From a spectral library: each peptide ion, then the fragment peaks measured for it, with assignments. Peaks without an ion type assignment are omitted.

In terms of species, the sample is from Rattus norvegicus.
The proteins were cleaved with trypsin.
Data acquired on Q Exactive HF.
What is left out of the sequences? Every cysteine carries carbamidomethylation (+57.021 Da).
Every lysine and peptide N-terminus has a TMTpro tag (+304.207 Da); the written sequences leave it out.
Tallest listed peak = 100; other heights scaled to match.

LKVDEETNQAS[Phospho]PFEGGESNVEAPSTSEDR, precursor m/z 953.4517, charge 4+
167.081 11 internal PS-H2O
175.119 18 y1
185.092 8 internal PS
694.298 10 y6
791.351 100 y7
862.387 53 y8
949.669 9 b3
973.419 10 y9-H2O
991.431 73 y9
1064.695 25 b4
1090.496 16 y10
1193.736 6 b5
1204.542 12 y11
1291.571 15 y12
1322.778 18 b6
1423.827 20 b7
1534.659 15 y15
1537.868 44 b8
1637.932 14 a9
1665.927 69 b9
1719.942 6 b10-NH3
1736.964 27 b10
1805.984 88 b11-H3PO4
1903.041 25 b12-H3PO4
2050.107 18 b13-H3PO4
2179.152 48 b14-H3PO4
2236.173 17 b15-H3PO4
2277.124 10 b14
2422.227 7 b17-H3PO4
Confidence in the match: 99%